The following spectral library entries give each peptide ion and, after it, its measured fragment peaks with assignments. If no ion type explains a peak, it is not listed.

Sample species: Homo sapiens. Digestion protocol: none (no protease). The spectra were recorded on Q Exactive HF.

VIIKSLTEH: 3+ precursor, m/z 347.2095
74.061 4% (immonium T),
84.045 4% (immonium E-18),
84.081 24% (immonium K-17),
86.097 100% (immonium L/I),
110.071 15% (immonium H),
156.076 34% (y1),
185.163 18% (a2),
267.108 5% (y2-18),
285.119 5% (y2),
357.692 6% (y6(2+)),
386.167 8% (y3),
586.284 15% (y5),
714.374 6% (y6)
How sure: 99%

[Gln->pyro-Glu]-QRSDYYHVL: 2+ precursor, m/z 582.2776
86.097 15% (immonium L/I),
110.071 100% (immonium H),
136.075 13% (immonium Y),
467.196 8% (b7(2+)),
467.693 8% (b7(2+) isotope),
470.199 7% (b4),
633.259 14% (b5),
768.330 11% (a6),
796.324 42% (b6)
How sure: 95%

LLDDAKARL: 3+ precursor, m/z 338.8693
84.081 45% (immonium K-17),
86.097 100% (immonium L/I),
279.688 6% (y5(2+)),
359.240 9% (y3),
394.716 8% (y7(2+)),
487.335 4% (y4),
673.395 4% (y6),
788.424 4% (y7)
How sure: 99%